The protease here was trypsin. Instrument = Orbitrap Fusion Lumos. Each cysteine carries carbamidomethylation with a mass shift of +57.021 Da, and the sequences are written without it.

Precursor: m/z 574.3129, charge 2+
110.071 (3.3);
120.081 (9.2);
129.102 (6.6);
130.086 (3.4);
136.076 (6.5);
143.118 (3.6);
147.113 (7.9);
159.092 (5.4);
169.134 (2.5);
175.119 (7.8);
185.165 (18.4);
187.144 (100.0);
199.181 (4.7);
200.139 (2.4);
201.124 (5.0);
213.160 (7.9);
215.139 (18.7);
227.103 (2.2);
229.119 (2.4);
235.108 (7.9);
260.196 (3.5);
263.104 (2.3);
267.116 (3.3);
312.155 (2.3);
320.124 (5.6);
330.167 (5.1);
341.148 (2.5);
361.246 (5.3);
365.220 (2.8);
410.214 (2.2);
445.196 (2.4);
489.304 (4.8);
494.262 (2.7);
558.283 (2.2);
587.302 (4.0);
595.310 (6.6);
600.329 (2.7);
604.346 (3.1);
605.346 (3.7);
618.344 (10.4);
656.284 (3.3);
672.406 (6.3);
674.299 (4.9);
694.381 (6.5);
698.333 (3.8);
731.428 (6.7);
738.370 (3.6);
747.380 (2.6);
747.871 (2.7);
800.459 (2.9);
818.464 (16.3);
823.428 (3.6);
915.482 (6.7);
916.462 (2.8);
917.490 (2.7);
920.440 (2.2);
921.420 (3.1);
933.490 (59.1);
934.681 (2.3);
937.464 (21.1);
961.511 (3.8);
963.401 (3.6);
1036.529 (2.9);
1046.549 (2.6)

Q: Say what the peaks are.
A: y1+ at 147.113, y2+ at 260.196, y3+ at 361.246, y4+ at 489.304, y5+ at 618.344, y6+ at 731.428, y7+ at 818.464, y8+ at 933.490, b2+ at 215.139, b3+ at 330.167, y1-H2O+ at 129.102, y1-NH3+ at 130.086, y5-H2O+ at 600.329, y7-H2O+ at 800.459, y8-H2O+ at 915.482, y8-NH3+ at 916.462, b3-H2O+ at 312.155, a2+ at 187.144, int. SL at 201.124, int. LD at 229.119, int. DSLE at 445.196

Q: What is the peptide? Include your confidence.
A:
  TLDSLEQTIK | 99%

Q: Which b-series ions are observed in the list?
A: b2 and b3.